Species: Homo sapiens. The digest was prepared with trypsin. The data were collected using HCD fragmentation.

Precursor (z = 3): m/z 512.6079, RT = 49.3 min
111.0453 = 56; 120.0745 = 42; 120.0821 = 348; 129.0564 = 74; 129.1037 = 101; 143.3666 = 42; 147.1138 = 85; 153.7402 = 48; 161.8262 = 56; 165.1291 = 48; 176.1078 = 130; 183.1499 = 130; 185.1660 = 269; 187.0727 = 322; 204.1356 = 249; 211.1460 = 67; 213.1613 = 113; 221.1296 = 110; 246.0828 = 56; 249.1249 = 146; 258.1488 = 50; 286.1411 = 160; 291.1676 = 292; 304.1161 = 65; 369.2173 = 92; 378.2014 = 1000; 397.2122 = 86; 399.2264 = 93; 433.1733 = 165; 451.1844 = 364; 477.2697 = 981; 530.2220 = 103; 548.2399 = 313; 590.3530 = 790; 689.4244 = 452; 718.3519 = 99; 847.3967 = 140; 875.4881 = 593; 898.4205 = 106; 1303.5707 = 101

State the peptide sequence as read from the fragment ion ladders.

With a charge of 3+, the precursor at m/z 512.6079 amounts to 1534.802 Da as a neutral molecule.

We read the y series from the C-terminus, starting from water plus a proton (19.018):
y1 147.1138: +128.0960 = K
y2 204.1356: +57.0218 = G
y3 291.1676: +87.0320 = S
y4 378.2014: +87.0338 = S
y5 477.2697: +99.0683 = V
y6 590.3530: +113.0833 = L/I
y7 689.4244: +99.0714 = V
y? 875.4881: +186.0637 = a gap, perhaps W, or A + D, or E + G
From the end of the y ladder to the whole peptide (MH+): 660.32 = a gap, left open

b series (read from the N-terminus; start 1.007, a proton):
b2 249.1249: +248.1176 = a gap, perhaps F + T
b4 451.1844: +202.0595 = a gap, perhaps A + M, or D + S
b5 548.2399: +97.0555 = P
b7 718.3519: +170.1120 = a gap, perhaps A + V, or G + L/I
b8 847.3967: +129.0448 = E

b 548.2399 plus y 875.4881 differs from the neutral mass plus two protons by 113.09 = L/I
b 718.3519 plus y 875.4881 differs from the neutral mass plus two protons by 57.02 = G

These steps get as far as [gap 248.1176][gap 202.0595]PLGEVLVSSGK, leaving the gaps open. Any L could be I.

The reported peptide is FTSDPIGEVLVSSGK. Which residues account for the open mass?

- FT: calculated 248.116, observed 248.1176
- SD: calculated 202.059, observed 202.0595
Calculated mass 1534.788 Da; observed 1534.802 Da.

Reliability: 99%
Annotation:
m/z 120.08: imm F
m/z 129.10: y1-H2O+
m/z 147.11: y1+
m/z 183.15: internal PI-CO
m/z 185.17: internal VL-CO
m/z 187.07: internal GE
m/z 204.14: y2+
m/z 211.15: internal PI
m/z 213.16: internal VL
m/z 221.13: a2+
m/z 249.12: b2+
m/z 286.14: internal GEV
m/z 291.17: y3+
m/z 304.12: internal TSD
m/z 378.20: y4+
m/z 397.21: internal PIGE
m/z 399.23: internal IGEV
m/z 433.17: b4-H2O+
m/z 451.18: b4+
m/z 477.27: y5+
m/z 530.22: b5-H2O+
m/z 548.24: b5+
m/z 590.35: y6+
m/z 689.42: y7+
m/z 718.35: b7+
m/z 847.40: b8+
m/z 875.49: y9+